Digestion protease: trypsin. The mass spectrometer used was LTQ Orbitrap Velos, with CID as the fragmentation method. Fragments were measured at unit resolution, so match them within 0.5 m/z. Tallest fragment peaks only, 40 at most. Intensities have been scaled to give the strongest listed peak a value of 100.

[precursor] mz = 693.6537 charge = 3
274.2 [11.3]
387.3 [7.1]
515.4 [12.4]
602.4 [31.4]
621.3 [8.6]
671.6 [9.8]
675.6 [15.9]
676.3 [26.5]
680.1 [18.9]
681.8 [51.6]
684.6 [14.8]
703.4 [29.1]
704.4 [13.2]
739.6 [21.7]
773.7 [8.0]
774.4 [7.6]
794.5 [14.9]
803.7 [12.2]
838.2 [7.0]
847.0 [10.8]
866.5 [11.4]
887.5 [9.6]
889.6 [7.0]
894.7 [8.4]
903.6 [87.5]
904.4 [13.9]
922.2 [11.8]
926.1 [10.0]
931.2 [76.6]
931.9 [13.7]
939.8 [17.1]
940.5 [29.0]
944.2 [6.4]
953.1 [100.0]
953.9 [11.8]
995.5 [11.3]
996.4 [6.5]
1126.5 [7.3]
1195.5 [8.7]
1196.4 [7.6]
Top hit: TVAWYDNEM[Oxidation]SYTSQLVR - very strong
Modified residues: oxidation on M9 | Molecular formula: C91H135N23O31S | Precursor mass error: -1.1 ppm | Matched intensity: 61% | Observed mass: 2077.939 Da
Matched peaks: y2+ (274.2), y3+ (387.3), y4+ (515.4), y5+ (602.4), y6+ (703.4), y7+ (866.5), y15++ (939.8), b5+ (621.3), b9+ (1126.5), b12++ (739.6), b14++ (847.0), b15++ (903.6), b16++ (953.1), y15-H2O++ (931.2), b10-H2O+ (1195.5), b13-H2O++ (773.7), b14-H2O++ (838.2), b15-H2O++ (894.7), y6+ isotope (704.4)